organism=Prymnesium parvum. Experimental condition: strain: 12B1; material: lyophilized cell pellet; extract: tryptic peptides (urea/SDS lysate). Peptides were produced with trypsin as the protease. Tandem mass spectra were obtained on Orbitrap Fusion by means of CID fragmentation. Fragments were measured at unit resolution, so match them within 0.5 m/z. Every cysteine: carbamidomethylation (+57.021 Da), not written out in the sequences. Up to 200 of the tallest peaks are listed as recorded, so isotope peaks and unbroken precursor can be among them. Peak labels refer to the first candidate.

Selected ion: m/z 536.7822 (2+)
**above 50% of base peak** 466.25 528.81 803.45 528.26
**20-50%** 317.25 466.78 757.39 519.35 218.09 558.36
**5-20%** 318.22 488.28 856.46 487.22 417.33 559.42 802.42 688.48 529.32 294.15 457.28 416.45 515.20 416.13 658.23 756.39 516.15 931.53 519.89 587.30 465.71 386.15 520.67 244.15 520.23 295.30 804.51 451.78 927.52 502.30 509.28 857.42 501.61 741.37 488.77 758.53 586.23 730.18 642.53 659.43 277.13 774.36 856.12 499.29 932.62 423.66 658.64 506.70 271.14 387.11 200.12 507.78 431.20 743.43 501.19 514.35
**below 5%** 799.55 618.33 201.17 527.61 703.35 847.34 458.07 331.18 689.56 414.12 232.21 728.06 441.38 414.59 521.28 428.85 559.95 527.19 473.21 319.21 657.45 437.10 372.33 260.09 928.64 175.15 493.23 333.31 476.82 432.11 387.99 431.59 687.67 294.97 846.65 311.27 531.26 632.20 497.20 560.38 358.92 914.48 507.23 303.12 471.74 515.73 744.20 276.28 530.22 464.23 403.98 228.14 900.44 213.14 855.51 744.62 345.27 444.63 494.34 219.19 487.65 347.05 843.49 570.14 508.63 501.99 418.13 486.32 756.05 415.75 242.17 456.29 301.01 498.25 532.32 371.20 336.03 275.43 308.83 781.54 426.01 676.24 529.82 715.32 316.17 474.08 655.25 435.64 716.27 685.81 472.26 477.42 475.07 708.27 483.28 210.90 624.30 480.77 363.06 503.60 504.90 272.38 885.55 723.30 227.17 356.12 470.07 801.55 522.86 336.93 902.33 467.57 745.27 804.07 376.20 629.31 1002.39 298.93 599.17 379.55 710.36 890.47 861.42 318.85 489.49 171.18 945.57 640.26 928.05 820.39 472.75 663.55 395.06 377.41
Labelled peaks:
  218.09 y(2) +AK
  317.25 y(3) +V
  416.13 y(4) +V
  487.22 y(5) +A
  244.15 y(5)²⁺
  558.36 y(6) +A
  802.42 y(8) +DE
  466.25 y(9)²⁺ +Q
  271.14 b(3) +AAQ
  386.15 b(4) +D
  515.20 b(5) +E
  586.23 b(6) +A
  756.39 b(8) +AV
  497.20 b(5)-H2O
  528.26 precursor-H2O²⁺
Rank 1: AAQDEAAVVAK (99%)
PTMs: none
Precursor error: -5.8 ppm
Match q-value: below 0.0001
Protein match: Uncharacterized protein (AB1Y20_010063, A0AB34K7U1)
Protein positions: 24-34
Organism: Prymnesium parvum
Order not shown by the fragments: A10-K11